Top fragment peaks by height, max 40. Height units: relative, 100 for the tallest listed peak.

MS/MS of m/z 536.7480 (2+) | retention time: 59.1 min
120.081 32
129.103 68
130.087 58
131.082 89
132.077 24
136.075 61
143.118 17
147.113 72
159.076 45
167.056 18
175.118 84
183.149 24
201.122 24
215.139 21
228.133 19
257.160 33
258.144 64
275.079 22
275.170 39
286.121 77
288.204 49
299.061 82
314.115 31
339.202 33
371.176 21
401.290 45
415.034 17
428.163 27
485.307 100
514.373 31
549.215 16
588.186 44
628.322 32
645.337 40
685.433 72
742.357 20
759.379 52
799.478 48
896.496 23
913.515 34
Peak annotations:
m/z 129.103: y1-H2O
m/z 130.087: y1-NH3
m/z 147.113: y1
m/z 257.160: y2-H2O
m/z 258.144: y2-NH3
m/z 275.170: y2
m/z 286.121: a3
m/z 314.115: b3
m/z 339.202: internal PIQ
m/z 371.176: internal C[Carbamidomethyl]PI
m/z 428.163: b4
m/z 485.307: y4
m/z 588.186: b5
m/z 628.322: y5-NH3
m/z 645.337: y5
m/z 742.357: y6-NH3
m/z 759.379: y6
Potential peptides:
1. C[Pyro-carbamidomethyl]GINC[Carbamidomethyl]PIQK: more likely than not
Precursor neutral mass: 1071.481 Da

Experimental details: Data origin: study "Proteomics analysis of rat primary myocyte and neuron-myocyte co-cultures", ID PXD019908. Species: Rattus norvegicus. Recorded for this sample: material: neonatal cardiomyocyte and sympathetic neuron co-culture cells; treatment: co-culture with sympathetic stellate neurons. Proteins were cut into peptides with trypsin. The instrument was Q Exactive.